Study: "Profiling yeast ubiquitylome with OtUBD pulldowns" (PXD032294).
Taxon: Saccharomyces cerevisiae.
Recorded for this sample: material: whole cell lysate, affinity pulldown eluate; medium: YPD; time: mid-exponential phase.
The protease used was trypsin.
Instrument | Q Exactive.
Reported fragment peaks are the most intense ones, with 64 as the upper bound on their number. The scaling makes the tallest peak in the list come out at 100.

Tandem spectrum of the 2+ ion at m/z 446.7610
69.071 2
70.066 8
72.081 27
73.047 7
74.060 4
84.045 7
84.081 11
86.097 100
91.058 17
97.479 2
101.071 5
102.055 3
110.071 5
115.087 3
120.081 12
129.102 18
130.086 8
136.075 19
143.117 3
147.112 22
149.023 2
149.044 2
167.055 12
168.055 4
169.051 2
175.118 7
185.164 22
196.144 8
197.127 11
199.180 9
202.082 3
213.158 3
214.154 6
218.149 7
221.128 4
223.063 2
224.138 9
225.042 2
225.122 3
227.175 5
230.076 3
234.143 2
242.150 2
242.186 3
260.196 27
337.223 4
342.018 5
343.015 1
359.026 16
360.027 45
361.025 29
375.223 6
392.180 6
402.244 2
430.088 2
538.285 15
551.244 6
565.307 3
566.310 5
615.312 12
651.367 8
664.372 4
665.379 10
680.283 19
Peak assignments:
147.112  y1
260.196  y2
375.223  y3
538.285  y4
651.367  y5
242.150  b2
129.102  y1-H2O
130.086  y1-NH3
242.186  y2-H2O
224.138  b2-H2O
225.122  b2-NH3
337.223  b3-H2O
615.312  b5-H2O
101.071  a1
214.154  a2
392.180  IYD internal
84.045  immonium Q-NH3
84.081  immonium K-NH3
86.097  immonium L/I
136.075  immonium Y
First choice: QLIYDLK, high, 99%
Modified residues: none
Calculated monoisotopic mass: 891.5066 Da
Precursor mass error: +1.0 ppm
Explained intensity: 45%
Backbone bonds with an ion: 5 of 6
Protein: Glutamate synthase [NADH] (GLT1, Q12680)
Protein positions: 1065-1071
Taxon: Saccharomyces cerevisiae
Precursor neutral mass: 891.507 Da
Order not shown by the fragments: Q1-L2